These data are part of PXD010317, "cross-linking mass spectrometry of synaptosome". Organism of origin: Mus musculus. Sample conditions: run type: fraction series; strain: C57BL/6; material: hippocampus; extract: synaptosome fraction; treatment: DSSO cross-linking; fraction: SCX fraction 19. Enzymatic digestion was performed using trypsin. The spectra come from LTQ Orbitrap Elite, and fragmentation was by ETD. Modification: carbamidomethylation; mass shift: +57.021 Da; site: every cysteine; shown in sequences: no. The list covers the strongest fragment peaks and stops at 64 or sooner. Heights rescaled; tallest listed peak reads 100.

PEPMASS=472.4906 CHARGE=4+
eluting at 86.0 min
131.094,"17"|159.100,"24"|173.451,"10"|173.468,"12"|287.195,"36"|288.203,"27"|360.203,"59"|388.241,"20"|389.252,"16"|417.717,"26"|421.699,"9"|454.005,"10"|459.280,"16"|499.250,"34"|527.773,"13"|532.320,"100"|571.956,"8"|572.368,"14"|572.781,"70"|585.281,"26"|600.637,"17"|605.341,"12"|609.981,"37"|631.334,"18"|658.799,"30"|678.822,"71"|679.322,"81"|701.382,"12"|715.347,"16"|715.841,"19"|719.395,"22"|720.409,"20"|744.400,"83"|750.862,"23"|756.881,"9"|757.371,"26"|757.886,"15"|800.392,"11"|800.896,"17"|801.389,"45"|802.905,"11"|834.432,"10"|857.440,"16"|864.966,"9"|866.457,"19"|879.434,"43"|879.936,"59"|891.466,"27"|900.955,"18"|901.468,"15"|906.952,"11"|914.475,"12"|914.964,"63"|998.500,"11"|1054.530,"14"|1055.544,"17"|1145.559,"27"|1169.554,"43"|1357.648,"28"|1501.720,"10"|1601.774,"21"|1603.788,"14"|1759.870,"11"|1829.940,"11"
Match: ASISRDPFYDM(ox)LATRK
Probability: 99%
Modifications: oxidation on M11 | Precursor error: -1.2 ppm | Intensity explained: 73% | Cleavages seen: 13 of 15 | From protein: Cytohesin-3 (Cyth3, O08967) | Species: Mus musculus
Labelled peaks:
131.094,"17" z_1|159.100,"24" none|173.451,"10" none|173.468,"12" none|287.195,"36" z_2|288.203,"27" z_2+H|360.203,"59" z_6(2+)|388.241,"20" z_3|389.252,"16" z_3+H|417.717,"26" z_7(2+)|421.699,"9" none|454.005,"10" none|459.280,"16" z_4|499.250,"34" z_8(2+)|527.773,"13" c_9(2+)|532.320,"100" c_5|571.956,"8" none|572.368,"14" z_5|572.781,"70" z_9(2+)|585.281,"26" c_10(2+)|600.637,"17" z_15(3+)|605.341,"12" none|609.981,"37" none|631.334,"18" none|658.799,"30" c_11(2+)|678.822,"71" z_11(2+)|679.322,"81" z_11(2+) isotope|701.382,"12" none|715.347,"16" c_12(2+)|715.841,"19" none|719.395,"22" z_6|720.409,"20" z_6+H|744.400,"83" c_7|750.862,"23" c_13(2+)|756.881,"9" z_12(2+)|757.371,"26" none|757.886,"15" none|800.392,"11" z_13(2+)|800.896,"17" z_13(2+) isotope|801.389,"45" c_14(2+)|802.905,"11" none|834.432,"10" z_7|857.440,"16" none|864.966,"9" none|866.457,"19" none|879.434,"43" c_15(2+)|879.936,"59" c_15(2+) isotope|891.466,"27" c_8|900.955,"18" none|901.468,"15" none|906.952,"11" none|914.475,"12" none|914.964,"63" none|998.500,"11" z_8+H|1054.530,"14" c_9|1055.544,"17" none|1145.559,"27" z_9+H|1169.554,"43" c_10|1357.648,"28" z_11+H|1501.720,"10" none|1601.774,"21" c_14|1603.788,"14" none|1759.870,"11" none|1829.940,"11" none